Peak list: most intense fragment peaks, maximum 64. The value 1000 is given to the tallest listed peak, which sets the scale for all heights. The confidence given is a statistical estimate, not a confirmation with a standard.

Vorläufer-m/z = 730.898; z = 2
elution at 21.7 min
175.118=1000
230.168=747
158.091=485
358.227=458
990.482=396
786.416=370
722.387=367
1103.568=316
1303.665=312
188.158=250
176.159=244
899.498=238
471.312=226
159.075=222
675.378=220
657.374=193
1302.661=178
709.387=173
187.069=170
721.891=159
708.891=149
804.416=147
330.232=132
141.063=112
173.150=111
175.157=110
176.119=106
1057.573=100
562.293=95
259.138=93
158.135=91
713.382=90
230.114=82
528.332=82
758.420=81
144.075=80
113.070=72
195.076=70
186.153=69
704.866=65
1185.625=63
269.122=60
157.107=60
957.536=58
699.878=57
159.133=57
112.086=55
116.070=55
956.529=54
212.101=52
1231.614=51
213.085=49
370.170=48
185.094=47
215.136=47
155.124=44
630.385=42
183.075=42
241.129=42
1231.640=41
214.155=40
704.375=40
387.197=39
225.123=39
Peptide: (+229.16)-QIGEEIGTQTR (prob. 99%)
Mods: a TMT 6/10/11-plex tag on the N-terminus | Chemical formula: C58[13C]4H106N17[15N]O22 | Intensity explained: 69% | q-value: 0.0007 | Residues the ladder does not order: none
Matched peaks: Imm-R-NH3 = 112.09 | y1-H2O = 157.11 | y1-NH3 = 158.09 | int GT = 159.08 | y1 = 175.12 | int GE = 187.07 | int TQ-H2O = 212.10 | int TQ = 230.11 | cleaved tag = 230.17 | y2-NH3 = 259.14 | a1 = 330.23 | b1 = 358.23 | y3-NH3 = 387.20 | b2 = 471.31 | b3 = 528.33 | y5 = 562.29 | b4 = 657.37 | y6 = 675.38 | precursor-H2O(2+) = 721.89 | precursor-NH3(2+) = 722.39 | a5 = 758.42 | b5 = 786.42 | y7 = 804.42 | b6 = 899.50 | b7 = 956.53 | b7 M+1 = 957.54 | y9 = 990.48 | b8 = 1057.57 | y10 = 1103.57 | b9 = 1185.63

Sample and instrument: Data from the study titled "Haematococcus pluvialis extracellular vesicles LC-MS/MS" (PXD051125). The study profiles the proteins of extracellular vesicles isolated from the culture medium of the microalga Haematococcus pluvialis at three growth stages (green vegetative motile, green nonmotile, red nonmotile cyst), grown under high light and sodium acetate stress. Two biological replicates per stage were TMT-labelled, pooled, and fractionated by HPLC before LC-MS/MS. EVs isolated from culture medium; proteins extracted with an exosome protein kit, reduced with DTT, alkylated with iodoacetamide, trypsin digested, C18 desalted, TMT labelled, HPLC fractionated, LC-MS/MS, MaxQuant. Sample details: organism: Haematococcus pluvialis; material: extracellular vesicles from culture medium; treatment: high light (350 µmol/m2/s) and sodium acetate (45 mM) stress; extract: exosome protein extraction kit, tryptic peptides; method: TMT labelling, HPLC fractionation, LC-MS/MS. Peptides were produced with trypsin as the protease.